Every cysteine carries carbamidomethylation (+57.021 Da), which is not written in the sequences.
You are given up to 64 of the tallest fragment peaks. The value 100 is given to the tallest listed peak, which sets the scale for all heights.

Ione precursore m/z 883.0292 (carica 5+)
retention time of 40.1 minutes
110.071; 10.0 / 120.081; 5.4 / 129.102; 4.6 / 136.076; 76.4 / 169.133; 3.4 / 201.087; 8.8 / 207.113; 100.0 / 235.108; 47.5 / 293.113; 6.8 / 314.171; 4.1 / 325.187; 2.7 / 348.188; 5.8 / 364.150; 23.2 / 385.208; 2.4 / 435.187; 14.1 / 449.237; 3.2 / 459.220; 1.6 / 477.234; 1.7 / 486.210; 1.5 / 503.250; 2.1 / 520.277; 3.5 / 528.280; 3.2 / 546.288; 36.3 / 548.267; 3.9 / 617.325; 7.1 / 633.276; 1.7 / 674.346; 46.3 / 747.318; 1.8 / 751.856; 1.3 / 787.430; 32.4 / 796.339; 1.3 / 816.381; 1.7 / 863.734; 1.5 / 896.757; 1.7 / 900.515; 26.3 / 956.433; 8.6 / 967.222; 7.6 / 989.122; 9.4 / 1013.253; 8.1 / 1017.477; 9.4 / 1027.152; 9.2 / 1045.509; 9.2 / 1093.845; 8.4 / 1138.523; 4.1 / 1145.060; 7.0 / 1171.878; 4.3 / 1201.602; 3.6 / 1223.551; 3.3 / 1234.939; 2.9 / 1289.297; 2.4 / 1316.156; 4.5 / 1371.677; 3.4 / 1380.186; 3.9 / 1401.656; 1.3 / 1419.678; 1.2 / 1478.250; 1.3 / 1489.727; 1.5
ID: AYEALYNFSHFNPVQTQIFHTLYHTDCNVLLGAPTGSGK
Match probability: 0.90
Mods: only the fixed ones; Matched intensity: 78%; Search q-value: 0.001; Species: Homo sapiens; Precursor neutral mass: 4410.110 Da; Stretches of unproven order: A1-Y2, Y6-H24, T25-V29, G36-K39
Marked peaks:
207.113 → a(2)
136.076 → imm. Y
235.108 → b(2)
674.346 → y(8)
546.288 → y(6)
787.430 → y(9)
900.515 → y(10)
364.150 → b(3)
435.187 → b(4)
110.071 → imm. H
201.087 → internal-EA
617.325 → y(7)
293.113 → internal-YE
348.188 → y(4)
120.081 → imm. F
129.102 → y(1)-H2O
314.171 → internal-EAL
548.267 → b(5)
520.277 → a(5)
449.237 → y(5)
528.280 → y(6)-H2O
325.187 → internal-PVQ
477.234 → internal-YEAL
486.210 → internal-NFSH
1489.727 → y(15)

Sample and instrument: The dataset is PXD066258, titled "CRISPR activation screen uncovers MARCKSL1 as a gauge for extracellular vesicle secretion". The sample originates from Homo sapiens. Protein digestion was performed with trypsin. Dissociation method: HCD.